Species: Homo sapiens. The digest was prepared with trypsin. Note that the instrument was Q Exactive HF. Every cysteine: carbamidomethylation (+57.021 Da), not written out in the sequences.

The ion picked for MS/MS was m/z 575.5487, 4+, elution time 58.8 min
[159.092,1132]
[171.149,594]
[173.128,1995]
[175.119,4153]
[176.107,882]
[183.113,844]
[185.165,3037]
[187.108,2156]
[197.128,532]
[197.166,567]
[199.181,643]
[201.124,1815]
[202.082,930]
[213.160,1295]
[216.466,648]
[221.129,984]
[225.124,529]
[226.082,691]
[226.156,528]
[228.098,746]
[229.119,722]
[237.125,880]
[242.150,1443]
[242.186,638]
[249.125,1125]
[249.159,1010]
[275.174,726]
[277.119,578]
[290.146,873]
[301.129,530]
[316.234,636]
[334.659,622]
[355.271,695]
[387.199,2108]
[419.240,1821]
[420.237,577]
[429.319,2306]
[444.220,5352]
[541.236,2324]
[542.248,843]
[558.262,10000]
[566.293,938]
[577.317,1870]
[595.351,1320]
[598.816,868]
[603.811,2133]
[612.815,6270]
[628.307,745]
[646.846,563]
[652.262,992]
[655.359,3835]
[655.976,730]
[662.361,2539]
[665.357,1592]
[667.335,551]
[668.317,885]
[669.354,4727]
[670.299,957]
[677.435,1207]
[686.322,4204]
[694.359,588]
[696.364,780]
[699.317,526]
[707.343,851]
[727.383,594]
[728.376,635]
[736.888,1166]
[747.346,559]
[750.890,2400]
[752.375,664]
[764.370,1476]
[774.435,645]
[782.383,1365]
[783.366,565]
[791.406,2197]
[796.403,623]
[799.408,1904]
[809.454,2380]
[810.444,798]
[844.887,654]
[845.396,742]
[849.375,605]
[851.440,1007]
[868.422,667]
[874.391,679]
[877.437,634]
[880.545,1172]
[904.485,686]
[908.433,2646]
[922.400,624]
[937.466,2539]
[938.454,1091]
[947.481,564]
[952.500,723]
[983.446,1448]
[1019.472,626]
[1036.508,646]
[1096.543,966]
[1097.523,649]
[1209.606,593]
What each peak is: y1 +R = 175.12 | y2 +D = 290.15 | y3 +P = 387.20 | y4 +G = 444.22 | y5 +N = 558.26 | y6 +Q = 686.32 | y7 +L = 799.41 | y12^2 = 707.34 | b2 +KL = 242.19 | b3 +I = 355.27 | b11^2 = 612.82 | b12^2 +I = 669.35 | b13^2 +Y = 750.89 | y5-17 = 541.24 | y6-18 = 668.32 | y6-18^2 = 334.66 | y7-17 = 782.38 | b11-18^2 = 603.81
Assignment: KLISVDTEHSNIYLQNGPDR (confidence 0.99)
Mods: none
Calculated mass: 2298.1604 Da
Precursor mass error: +2.3 ppm
Explained intensity: 37%
Bonds covered: 12 of 19
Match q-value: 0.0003
Species: Homo sapiens
Neutral mass: 2298.166 Da